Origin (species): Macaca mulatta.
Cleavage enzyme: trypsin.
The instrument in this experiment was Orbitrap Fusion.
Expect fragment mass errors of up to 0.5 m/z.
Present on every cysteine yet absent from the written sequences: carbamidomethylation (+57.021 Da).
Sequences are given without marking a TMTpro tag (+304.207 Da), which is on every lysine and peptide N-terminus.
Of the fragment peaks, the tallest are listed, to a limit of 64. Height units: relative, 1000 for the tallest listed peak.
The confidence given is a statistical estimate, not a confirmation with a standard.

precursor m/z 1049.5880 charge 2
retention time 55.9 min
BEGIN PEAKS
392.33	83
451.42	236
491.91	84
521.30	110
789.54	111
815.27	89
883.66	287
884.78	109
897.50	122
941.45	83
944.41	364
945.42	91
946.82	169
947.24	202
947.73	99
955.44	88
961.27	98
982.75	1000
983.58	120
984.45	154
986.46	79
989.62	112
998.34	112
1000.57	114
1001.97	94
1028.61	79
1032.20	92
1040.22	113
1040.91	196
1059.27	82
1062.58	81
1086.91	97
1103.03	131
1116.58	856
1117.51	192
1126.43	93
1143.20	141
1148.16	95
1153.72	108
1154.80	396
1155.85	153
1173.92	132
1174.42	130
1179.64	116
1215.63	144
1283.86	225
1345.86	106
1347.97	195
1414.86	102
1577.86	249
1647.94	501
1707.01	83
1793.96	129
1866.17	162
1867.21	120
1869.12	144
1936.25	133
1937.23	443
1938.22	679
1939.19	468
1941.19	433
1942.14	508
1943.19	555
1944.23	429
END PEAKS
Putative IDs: {"SEYMEGDVKK": 0.99}
Chemical formula: C74[13C]21H155N15[15N]6O28S
Monoisotopic mass: 2097.1598 Da
Precursor error: +0.8 ppm
Intensity explained: 42%
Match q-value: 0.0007
Residues whose order the peaks leave open: G6-D7
Ion assignments: 392.33 (b1) | 451.42 (y1) | 521.30 (b2) | 789.54 (y8++) | 883.66 (y2) | 884.78 (y2 iso1) | 944.41 (b5) | 945.42 (b5 iso1) | 982.75 (y3) | 983.58 (y3 iso1) | 1040.91 (parent-H2O++) | 1116.58 (b7) | 1117.51 (b7 iso1) | 1154.80 (y5) | 1155.85 (y5 iso1) | 1215.63 (b8) | 1283.86 (y6) | 1414.86 (y7) | 1577.86 (y8) | 1647.94 (b9) | 1707.01 (y9)